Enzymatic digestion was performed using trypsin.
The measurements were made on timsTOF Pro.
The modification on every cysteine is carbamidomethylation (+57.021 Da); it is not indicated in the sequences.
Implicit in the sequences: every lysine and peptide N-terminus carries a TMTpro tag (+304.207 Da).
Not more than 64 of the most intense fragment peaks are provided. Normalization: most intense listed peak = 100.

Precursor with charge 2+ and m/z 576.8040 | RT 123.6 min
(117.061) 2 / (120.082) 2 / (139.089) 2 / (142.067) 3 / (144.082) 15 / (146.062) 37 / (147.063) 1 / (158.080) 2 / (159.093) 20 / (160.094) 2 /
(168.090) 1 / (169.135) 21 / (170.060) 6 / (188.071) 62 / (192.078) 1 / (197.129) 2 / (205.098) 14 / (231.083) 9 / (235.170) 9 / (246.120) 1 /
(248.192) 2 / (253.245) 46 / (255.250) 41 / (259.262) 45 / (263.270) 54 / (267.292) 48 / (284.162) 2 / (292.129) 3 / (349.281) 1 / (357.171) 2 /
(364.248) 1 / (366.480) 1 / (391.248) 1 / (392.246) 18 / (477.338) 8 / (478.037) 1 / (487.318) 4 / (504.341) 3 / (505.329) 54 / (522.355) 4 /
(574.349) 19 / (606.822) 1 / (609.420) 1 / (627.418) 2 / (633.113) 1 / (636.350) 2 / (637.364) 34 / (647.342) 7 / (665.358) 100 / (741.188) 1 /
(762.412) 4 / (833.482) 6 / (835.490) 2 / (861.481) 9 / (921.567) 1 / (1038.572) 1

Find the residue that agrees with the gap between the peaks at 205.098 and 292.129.
The gap comes to 87.031. The residue that fits is serine (S), residue mass 87.032.

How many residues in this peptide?
Length: 7 residues.

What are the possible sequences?
SLCPVSW (prob. 98%)

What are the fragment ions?
y1 +W at 205.098 | y2 +S at 292.129 | b1 +S at 392.246 | b2 +L at 505.329 | b3 +C at 665.358 | b4 +P at 762.412 | b5 +V at 861.481 | b2-H2O at 487.318 | a1 at 364.248 | a2 at 477.338 | a3 at 637.364 | a5 at 833.482 | internal PVS at 284.162 | Imm-W at 159.093